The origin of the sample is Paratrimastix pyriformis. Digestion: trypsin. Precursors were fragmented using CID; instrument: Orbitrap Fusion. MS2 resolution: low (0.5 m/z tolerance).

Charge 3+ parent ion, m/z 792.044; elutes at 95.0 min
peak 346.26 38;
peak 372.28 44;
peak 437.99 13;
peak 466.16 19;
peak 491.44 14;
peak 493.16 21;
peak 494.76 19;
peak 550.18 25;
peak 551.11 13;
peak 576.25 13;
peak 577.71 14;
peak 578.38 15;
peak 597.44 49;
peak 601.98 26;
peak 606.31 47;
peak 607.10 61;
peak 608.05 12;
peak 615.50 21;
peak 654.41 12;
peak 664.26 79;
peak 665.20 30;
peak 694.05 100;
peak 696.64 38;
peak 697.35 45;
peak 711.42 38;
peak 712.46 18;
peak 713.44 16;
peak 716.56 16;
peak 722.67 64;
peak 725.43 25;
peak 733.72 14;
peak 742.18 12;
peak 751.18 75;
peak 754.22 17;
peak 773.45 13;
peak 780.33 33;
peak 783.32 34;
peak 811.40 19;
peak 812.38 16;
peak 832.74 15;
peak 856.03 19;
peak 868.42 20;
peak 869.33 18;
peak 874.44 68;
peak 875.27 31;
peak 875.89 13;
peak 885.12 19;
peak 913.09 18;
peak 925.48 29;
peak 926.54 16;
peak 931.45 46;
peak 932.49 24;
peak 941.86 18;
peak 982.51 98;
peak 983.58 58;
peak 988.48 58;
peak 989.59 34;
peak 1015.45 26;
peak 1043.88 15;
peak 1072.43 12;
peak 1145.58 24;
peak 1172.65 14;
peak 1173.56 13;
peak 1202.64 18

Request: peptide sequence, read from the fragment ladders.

Precursor m/z 792.044 at 3+ works out to 2373.110 Da neutral mass.

The y series goes from the C-terminus, and its starting value is water plus a proton (19.018):
y 346.26: +327.24 = unidentified residues
y 493.16: +146.90 = F
y 550.18: +57.02 = G
y 664.26: +114.08 = maybe N, or G + G
y 811.40: +147.14 = F
y 868.42: +57.02 = G
y 925.48: +57.06 = G
y 982.51: +57.03 = G
y 1145.58: +163.07 = Y
y 1202.64: +57.06 = G
Subtract the last y ion from the whole peptide (MH+): 1171.48 = unidentified residues

b ions, from the N-terminus, starting at a proton (1.007):
b2 372.28: +371.27 = maybe A + A, after taking off the terminal +229.16
b4 597.44: +225.16 = a gap consistent with P + Q
b5 654.41: +56.97 = G
b6 711.42: +57.01 = G
b7 874.44: +163.02 = Y
b8 931.45: +57.01 = G
b9 988.48: +57.03 = G
b11 1172.65: +184.17 = a gap consistent with A + L/I, or P + S

The steps fix [371.27][225.16]GGYGG[184.17]GYGGGF[114.08]GF[327.24], where a mass stands for residues that they leave open.

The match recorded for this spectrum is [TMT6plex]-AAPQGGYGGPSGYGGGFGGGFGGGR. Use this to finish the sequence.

371.27 = [TMT6plex]-AA (calculated 371.237)
225.16 = PQ (calculated 225.111)
184.17 = PS (calculated 184.085)
114.08 = GG (calculated 114.043)
327.24 = GGGR (calculated 327.166)
Calculated mass 2373.109 Da; observed 2373.110 Da.

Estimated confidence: firm
Explained peaks: y4+ = 346.26, y5+ +F = 493.16, y6+ +G = 550.18, y8+ +GG = 664.26, y9+ +F = 811.40, y10+ +G = 868.42, y11+ +G = 925.48, y12+ +G = 982.51, y13+ +Y = 1145.58, y14+ +G = 1202.64, y14++ = 601.98, y16++ +PS = 694.05, y17++ +G = 722.67, y18++ +G = 751.18, b2+ +[TMT6plex]-AA = 372.28, b4+ +PQ = 597.44, b5+ +G = 654.41, b6+ +G = 711.42, b7+ +Y = 874.44, b8+ +G = 931.45, b9+ +G = 988.48, b11+ +PS = 1172.65, b12++ +G = 615.50, b14++ +YG = 725.43, b15++ +G = 754.22, b17++ +GF = 856.03, b19++ +GG = 913.09, b21++ +GF = 1015.45, b12-H2O++ = 606.31, b14-H2O++ = 716.56, b16-H2O++ = 773.45, y8+ 13C = 665.20, b6+ 13C = 712.46, b7+ 13C = 875.27, y11+ 13C = 926.54, b8+ 13C = 932.49, y12+ 13C = 983.58, b9+ 13C = 989.59